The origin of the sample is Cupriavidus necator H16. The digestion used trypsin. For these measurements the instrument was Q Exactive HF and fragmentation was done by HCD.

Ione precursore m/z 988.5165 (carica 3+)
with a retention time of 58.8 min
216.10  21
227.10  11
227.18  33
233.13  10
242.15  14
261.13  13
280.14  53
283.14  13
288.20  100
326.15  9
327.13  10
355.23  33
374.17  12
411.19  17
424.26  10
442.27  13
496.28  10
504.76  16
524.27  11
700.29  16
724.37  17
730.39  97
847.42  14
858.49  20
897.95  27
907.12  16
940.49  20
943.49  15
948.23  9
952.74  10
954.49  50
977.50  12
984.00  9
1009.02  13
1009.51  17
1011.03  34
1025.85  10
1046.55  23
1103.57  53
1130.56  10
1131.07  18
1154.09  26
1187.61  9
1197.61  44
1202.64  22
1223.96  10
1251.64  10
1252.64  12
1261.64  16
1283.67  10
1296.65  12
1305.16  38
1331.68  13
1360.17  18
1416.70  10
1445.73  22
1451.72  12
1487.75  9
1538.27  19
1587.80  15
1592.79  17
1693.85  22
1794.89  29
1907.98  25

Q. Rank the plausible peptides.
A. LLQSQSTNAILTTFNEVNMKPVMDLR (prob. 99%)

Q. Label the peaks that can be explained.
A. int QS at 216.10, b2+ at 227.18, int LQ at 242.15, y2+ at 288.20, b3+ at 355.23, int STNA at 374.17, b4-H2O+ at 424.26, b4+ at 442.27, y6+ at 730.39, y14++ at 847.42, y7+ at 858.49, y15++ at 897.95, b9+ at 943.49, y16++ at 954.49, y17++ at 1011.03, y18++ at 1046.55, y9+ at 1103.57, y20++ at 1154.09, y21++ at 1197.61, y10+ at 1202.64, y22-H2O++ at 1252.64, y22++ at 1261.64, y23-NH3++ at 1296.65, y23++ at 1305.16, y11+ at 1331.68, y12+ at 1445.73, y13+ at 1592.79, y14+ at 1693.85, y15+ at 1794.89, y16+ at 1907.98